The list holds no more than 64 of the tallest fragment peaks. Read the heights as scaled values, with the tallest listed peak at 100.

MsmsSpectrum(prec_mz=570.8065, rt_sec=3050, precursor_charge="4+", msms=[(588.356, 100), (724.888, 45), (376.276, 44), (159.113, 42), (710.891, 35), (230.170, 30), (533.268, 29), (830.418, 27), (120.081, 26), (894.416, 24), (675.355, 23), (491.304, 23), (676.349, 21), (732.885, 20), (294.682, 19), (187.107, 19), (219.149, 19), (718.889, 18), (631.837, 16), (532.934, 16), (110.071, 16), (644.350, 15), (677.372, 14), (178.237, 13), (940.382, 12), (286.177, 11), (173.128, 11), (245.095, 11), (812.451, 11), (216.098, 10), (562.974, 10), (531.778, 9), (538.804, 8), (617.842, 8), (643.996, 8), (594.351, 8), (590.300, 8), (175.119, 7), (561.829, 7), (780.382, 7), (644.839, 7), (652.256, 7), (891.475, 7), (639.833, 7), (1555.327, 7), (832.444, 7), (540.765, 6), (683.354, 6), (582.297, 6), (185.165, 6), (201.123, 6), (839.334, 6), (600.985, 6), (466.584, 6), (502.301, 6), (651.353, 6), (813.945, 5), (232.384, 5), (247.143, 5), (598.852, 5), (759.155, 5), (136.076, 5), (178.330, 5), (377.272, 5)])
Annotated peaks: [(110.071, "Imm-H"), (159.113, "a2"), (187.107, "b2"), (230.170, "intact tag"), (286.177, "b3"), (294.682, "y3(2+)"), (376.276, "y1"), (491.304, "y2"), (588.356, "y3"), (675.355, "b13(2+)"), (724.888, "b14(2+)"), (832.444, "y5")]
Best hit: SVVLMSHLGRPDGVPM[Oxidation]PDK[TMT6plex]
Probability correct: 80%
Competing matches: none of these, 20%
Precursor neutral mass: 2279.197 Da

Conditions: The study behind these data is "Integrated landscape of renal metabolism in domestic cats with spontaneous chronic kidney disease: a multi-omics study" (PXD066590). In terms of species, the sample is from Felis catus. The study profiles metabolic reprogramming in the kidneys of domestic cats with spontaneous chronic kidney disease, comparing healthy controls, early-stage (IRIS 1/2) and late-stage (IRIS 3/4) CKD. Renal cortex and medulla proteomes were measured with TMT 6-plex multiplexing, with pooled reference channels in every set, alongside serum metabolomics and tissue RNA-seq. The sample: material: kidney medulla. Enzyme: trypsin. Spectra were acquired on Orbitrap Fusion Lumos.